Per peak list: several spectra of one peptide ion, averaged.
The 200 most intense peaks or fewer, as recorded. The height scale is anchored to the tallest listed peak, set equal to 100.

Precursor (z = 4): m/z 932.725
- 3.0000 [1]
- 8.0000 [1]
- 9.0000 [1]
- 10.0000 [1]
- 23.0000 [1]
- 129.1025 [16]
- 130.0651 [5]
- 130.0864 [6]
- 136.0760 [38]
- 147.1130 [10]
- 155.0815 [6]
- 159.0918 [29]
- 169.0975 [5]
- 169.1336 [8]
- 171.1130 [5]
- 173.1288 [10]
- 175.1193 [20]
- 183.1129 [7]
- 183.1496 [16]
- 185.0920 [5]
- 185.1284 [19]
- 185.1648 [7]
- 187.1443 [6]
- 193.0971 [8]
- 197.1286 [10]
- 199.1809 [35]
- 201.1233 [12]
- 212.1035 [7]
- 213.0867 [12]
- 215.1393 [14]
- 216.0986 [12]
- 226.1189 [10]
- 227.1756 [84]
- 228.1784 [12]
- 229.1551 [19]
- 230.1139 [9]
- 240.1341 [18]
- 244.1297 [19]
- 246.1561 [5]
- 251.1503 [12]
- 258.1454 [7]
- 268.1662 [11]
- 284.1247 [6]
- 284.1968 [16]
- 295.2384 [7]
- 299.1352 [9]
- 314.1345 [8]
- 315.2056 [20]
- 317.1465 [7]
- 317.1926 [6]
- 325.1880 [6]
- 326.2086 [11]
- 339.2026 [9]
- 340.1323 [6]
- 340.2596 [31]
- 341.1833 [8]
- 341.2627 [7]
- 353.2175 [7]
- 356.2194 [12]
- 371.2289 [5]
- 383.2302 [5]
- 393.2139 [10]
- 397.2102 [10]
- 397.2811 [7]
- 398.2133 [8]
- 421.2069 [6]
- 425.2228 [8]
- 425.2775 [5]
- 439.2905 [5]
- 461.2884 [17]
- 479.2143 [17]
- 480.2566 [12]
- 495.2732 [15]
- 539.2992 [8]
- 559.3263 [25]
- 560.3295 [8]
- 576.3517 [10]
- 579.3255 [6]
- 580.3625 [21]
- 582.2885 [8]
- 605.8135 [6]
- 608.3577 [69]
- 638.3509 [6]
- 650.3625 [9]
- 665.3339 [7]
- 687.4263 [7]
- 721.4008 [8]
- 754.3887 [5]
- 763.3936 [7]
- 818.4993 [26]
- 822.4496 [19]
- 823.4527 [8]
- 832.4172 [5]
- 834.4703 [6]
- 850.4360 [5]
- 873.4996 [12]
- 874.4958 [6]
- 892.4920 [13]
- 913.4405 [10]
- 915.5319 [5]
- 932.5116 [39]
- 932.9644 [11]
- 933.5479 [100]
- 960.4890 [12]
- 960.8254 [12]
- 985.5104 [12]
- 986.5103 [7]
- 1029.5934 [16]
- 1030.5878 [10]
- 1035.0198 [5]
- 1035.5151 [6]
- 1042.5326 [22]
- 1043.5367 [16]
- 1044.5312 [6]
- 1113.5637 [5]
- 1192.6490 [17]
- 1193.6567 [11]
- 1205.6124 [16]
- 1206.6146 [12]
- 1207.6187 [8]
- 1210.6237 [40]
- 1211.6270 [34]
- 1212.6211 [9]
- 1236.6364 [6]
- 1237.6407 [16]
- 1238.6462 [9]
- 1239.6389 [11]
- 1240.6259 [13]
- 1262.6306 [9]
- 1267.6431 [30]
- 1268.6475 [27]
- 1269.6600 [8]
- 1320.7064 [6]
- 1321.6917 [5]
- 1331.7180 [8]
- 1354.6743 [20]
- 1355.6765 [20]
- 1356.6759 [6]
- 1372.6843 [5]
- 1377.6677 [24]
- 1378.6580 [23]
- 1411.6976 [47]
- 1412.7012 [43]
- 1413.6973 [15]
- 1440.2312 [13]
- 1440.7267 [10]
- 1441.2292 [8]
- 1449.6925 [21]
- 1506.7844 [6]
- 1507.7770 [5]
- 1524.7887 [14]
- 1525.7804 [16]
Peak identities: 129.10 y1-H2O | 130.09 y1-NH3 | 136.08 immonium Y | 147.11 y1 | 159.09 immonium W | 173.13 a2 | 183.11 b2-H2O | 201.12 b2 | 240.13 b3-H2O | 258.15 b3 | 299.14 int(SQT-H2O) | 315.21 y3 | 317.15 int(SQT) | 339.20 int(PLQ) | 393.21 a4 | 421.21 b4 | 425.28 int(TLPL) | 559.33 y5 | 560.33 y5 isotope | 582.29 int(PLQQD) | 687.43 y6 | 832.42 b8-H2O | 850.44 b8 | 873.50 y7 | 874.50 y7 isotope | 985.51 b18-H2O++ | 1029.59 y9 | 1030.59 y9 isotope | 1192.65 y10 | 1193.66 y10 isotope | 1205.61 y31+++ | 1320.71 y11 | 1321.69 y11 isotope | 1506.78 y12 | 1507.78 y12 isotope
Peptide candidates: {"LSGYSQTLPLQQDTKPTEAYWQYGVWKPFPAK": "90%"}
Molecular formula: C176H255N41O49; Calculated mass: 3726.8722 Da; Share of listed intensity explained: 20%; Bond coverage: 14 of 31; Order taken from the database: S5-L8, P9-Y20, G24-V25, P28-F29, P30-A31

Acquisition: Organism(s): Escherichia coli. Which fragmentation method? HCD.